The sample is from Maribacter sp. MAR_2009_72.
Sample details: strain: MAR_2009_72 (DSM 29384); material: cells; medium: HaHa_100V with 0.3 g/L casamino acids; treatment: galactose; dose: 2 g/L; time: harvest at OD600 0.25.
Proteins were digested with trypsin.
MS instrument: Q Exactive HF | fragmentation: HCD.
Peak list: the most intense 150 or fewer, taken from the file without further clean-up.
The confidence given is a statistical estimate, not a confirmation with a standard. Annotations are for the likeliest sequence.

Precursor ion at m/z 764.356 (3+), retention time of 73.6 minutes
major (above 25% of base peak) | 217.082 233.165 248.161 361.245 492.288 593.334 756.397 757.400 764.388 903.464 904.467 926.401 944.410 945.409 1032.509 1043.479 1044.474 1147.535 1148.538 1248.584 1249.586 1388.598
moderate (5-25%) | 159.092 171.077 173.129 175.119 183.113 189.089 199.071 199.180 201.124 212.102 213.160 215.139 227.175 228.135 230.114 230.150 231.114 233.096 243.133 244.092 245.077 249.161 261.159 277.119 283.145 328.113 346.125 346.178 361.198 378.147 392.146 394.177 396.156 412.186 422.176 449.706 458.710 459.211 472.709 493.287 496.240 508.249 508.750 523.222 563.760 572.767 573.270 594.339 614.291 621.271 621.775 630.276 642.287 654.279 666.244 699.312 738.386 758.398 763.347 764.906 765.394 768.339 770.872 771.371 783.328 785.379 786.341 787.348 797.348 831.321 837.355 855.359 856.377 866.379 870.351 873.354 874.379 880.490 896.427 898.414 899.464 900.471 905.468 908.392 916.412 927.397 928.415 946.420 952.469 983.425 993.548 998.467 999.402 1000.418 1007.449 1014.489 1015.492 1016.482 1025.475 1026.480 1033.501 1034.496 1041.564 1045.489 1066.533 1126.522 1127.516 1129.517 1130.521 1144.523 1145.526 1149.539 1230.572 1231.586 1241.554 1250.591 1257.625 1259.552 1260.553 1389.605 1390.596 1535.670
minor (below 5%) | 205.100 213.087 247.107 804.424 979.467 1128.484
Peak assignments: 173.129 = int. VT-28, 183.113 = int. VT-18, 199.071 = int. TD-18, 201.124 = int. VT, 205.100 = int. TM-28, 215.139 = int. LT, 217.082 = int. TD, 230.150 = y2-18, 233.096 = int. TM, 233.165 = a2, 243.133 = int. LE, 245.077 = int. ED, 248.161 = y2, 261.159 = b2, 277.119 = int. EF, 328.113 = int. TDE-18, 346.125 = int. TDE, 346.178 = int. TML, 361.245 = y3, 392.146 = int. DEF, 394.177 = int. FYT-18, 412.186 = int. FYT, 472.709 = b9^2, 492.288 = y4, 493.287 = y4 13C, 508.249 = y8-17^2, 508.750 = y8-17^2 13C, 563.760 = b11-18^2, 572.767 = b11^2, 573.270 = b11^2 13C, 593.334 = y5, 594.339 = y5 13C, 614.291 = a5, 621.271 = b12-18^2, 621.775 = b12-18^2 13C, 630.276 = b12^2, 642.287 = b5, 699.312 = b6, 738.386 = y6-18, 756.397 = y6, 757.400 = y6 13C, 758.398 = y6 13C2, 768.339 = b14^2, 786.341 = b7, 787.348 = b7 13C, 855.359 = b8-18, 903.464 = y7, 904.467 = y7 13C, 905.468 = y7 13C2, 916.412 = a9, 926.401 = b9-18, 927.397 = b9-18 13C, 944.410 = b9, 945.409 = b9 13C, 946.420 = b9 13C2, 1007.449 = y18-17^2, 1014.489 = y8-18, 1015.492 = y8-17, 1025.475 = b10-18, 1026.480 = b10-18 13C, 1032.509 = y8, 1043.479 = b10, 1044.474 = b10 13C, 1126.522 = b11-18, 1127.516 = b11-18 13C, 1129.517 = y9-18, 1130.521 = y9-18 13C, 1144.523 = b11, 1145.526 = b11 13C, 1147.535 = y9, 1148.538 = y9 13C, 1149.539 = y9 13C2, 1230.572 = y10-18, 1231.586 = y10-18 13C, 1241.554 = b12-18, 1248.584 = y10, 1249.586 = y10 13C, 1250.591 = y10 13C2, 1259.552 = b12, 1260.553 = b12 13C, 1388.598 = b13, 1389.605 = b13 13C, 1535.670 = b14
Interpretation: FLEDHGSSAVTDEFYTMLTK
Conf.: 0.99
Could also be: n/a
Modified residues: none
Monoisotopic mass: 2290.0464 Da
Explained intensity: 73%
Bond coverage: 14 of 19
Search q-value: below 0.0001
Residues the ladder does not order: F1-L2, E3-H5, S8-A9, T19-K20